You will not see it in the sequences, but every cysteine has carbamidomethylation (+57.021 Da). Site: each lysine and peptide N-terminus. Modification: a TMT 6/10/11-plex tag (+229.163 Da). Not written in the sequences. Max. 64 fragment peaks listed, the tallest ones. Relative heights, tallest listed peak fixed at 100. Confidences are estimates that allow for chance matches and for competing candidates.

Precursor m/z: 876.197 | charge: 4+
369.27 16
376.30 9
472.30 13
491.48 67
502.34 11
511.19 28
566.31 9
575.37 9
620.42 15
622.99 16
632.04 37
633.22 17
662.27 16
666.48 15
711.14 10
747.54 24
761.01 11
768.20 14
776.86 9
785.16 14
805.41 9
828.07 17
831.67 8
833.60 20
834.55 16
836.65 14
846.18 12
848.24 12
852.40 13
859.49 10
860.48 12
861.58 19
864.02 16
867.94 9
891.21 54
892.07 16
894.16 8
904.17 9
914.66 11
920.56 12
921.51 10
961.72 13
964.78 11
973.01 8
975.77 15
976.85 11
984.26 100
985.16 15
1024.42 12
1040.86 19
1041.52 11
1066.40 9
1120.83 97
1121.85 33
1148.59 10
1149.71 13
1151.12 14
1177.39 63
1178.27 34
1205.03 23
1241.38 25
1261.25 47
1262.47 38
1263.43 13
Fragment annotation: 472.30 [y4], 369.27 [y6^2], 491.48 [y8^2], 833.60 [y14^2], 891.21 [y15^2], 984.26 [y16^2], 1040.86 [y17^2], 1120.83 [y18^2], 747.54 [y18^3], 1177.39 [y19^2], 1241.38 [y20^2], 961.72 [y24^3], 620.42 [b4], 805.41 [b6], 920.56 [b7], 1149.71 [b9], 632.04 [b10^2], 1261.25 [b20^2], 861.58 [y21^3 or b13^2]
Rank 1: FGSVGQDTQLCLWDLTEDILFPHQPLSR
Posterior probability: 99%
Molecular formula: C155[13C]4H242N39[15N]O47S | Monoisotopic mass: 3500.7601 Da | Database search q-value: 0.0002 | Protein match: WD repeat-containing protein 20 (WDR20, Q8TBZ3) | Species: Homo sapiens | Precursor neutral mass: 3500.759 Da | Residues the ladder does not order: F1-V4, G5-Q6, L15-L20, F21-P22, H23-Q24, P25-R28

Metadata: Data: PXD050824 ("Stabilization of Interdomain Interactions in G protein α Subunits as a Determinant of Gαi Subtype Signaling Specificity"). The material is from Homo sapiens. On-bead tryptic digestion of proximity-labeled proteins, TMT 11-plex labeling, high-pH reversed-phase fractionation into eight fractions; nanoLC C18 50 cm, Orbitrap Fusion with multinotch SPS-MS3 quantitation. Digestion enzyme: trypsin. Spectra were acquired by CID fragmentation; the instrument was Orbitrap Fusion. Fragments were measured at unit resolution, so match them within 0.5 m/z.